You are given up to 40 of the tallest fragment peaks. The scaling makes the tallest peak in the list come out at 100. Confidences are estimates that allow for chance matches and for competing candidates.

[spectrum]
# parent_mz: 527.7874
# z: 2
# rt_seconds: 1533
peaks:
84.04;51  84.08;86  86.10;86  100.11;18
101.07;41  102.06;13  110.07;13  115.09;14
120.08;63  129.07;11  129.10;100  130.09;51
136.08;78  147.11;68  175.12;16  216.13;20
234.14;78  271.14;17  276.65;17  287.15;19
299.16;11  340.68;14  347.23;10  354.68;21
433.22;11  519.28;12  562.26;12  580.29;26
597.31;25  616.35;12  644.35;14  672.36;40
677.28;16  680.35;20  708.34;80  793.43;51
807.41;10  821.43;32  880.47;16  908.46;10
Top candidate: FREFQLSK - firm
Monoisotopic mass: 1053.5607 Da | Backbone bonds with an ion: 5 of 7 | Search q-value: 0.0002
Interpreted peaks: {"immonium E-H2O": 84.04, "immonium K-NH3": 84.08, "immonium L/I": 86.10, "immonium Q": 101.07, "immonium E": 102.06, "immonium F": 120.08, "y1-H2O": 129.10, "y1-NH3": 130.09, "y1": 147.11, "y2-H2O": 216.13, "y2": 234.14, "b2-NH3": 287.15, "y3": 347.23, "b5^2+": 354.68, "b3": 433.22, "parent-NH3^2+": 519.28, "b4": 580.29, "a5": 680.35, "b5": 708.34, "a6": 793.43, "b6": 821.43, "a7": 880.47, "b7": 908.46}

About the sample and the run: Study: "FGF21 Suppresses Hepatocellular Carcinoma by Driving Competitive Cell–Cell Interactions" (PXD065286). Species: Canis lupus familiaris. Experimental condition: strain: MDCK; material: cells; genotype: FLAG-tagged ASK1 stable expression with tetracycline-inducible Scrib shRNA; extract: biotin switch, anti-FLAG immunoprecipitation of ASK1, trypsin digest. The protease used was trypsin. Instrument of acquisition: Q Exactive.